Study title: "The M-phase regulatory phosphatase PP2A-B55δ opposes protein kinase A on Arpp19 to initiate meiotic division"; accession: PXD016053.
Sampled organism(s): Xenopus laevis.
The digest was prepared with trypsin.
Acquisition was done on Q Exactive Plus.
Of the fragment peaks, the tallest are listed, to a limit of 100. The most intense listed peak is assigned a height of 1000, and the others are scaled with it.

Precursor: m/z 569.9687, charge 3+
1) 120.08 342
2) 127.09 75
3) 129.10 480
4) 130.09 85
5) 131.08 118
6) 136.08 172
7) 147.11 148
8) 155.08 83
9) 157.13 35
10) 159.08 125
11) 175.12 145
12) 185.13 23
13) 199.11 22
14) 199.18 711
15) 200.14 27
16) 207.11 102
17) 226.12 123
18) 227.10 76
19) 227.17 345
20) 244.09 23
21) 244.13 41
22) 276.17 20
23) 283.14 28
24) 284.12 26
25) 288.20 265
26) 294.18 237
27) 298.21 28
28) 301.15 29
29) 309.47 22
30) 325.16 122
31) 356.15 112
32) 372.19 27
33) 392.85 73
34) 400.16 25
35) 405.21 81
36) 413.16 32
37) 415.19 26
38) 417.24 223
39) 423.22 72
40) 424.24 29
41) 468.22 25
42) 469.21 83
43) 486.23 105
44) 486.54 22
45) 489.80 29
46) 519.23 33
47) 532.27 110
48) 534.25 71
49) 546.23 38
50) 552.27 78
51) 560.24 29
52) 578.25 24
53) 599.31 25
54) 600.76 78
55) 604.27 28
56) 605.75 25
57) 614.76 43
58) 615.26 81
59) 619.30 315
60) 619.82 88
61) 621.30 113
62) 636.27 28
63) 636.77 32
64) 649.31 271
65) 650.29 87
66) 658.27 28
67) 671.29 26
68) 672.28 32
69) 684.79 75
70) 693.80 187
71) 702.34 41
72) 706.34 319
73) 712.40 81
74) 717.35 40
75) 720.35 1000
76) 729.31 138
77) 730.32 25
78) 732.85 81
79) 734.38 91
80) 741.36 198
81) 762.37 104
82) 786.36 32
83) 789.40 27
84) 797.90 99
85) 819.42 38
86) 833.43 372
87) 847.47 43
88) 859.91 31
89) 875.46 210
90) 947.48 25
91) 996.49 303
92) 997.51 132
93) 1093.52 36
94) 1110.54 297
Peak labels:
m/z 175.12: y1
m/z 288.20: y2
m/z 417.24: y3
m/z 532.27: y4
m/z 619.30: y5
m/z 720.35: y6
m/z 833.43: y7
m/z 996.49: y8
m/z 1110.54: y9
m/z 619.82: y10²⁺
m/z 741.36: y13²⁺
m/z 797.90: y14²⁺
m/z 227.17: b2
m/z 298.21: b3
m/z 712.40: b7
m/z 875.46: b8
m/z 301.15: y5-H2O²⁺
m/z 702.34: y6-H2O
m/z 1093.52: y9-NH3
m/z 732.85: y13-NH3²⁺
m/z 199.18: a2
m/z 847.47: a8
m/z 157.13: internal LA-CO
m/z 185.13: internal LA
m/z 244.09: internal AGD
m/z 244.13: internal DK
m/z 372.19: internal AGDK
m/z 136.08: immonium Y
Best candidate: ILAGDKNYITSDELR
Confidence in the match: 99%
Alternatives: none found
Mods: none | Chemical formula: C74H122N20O26 | Monoisotopic mass: 1706.8839 Da | Mass error: +0.2 ppm | Explained intensity: 50% | Bonds covered: 13 of 14 | Neutral mass: 1706.884 Da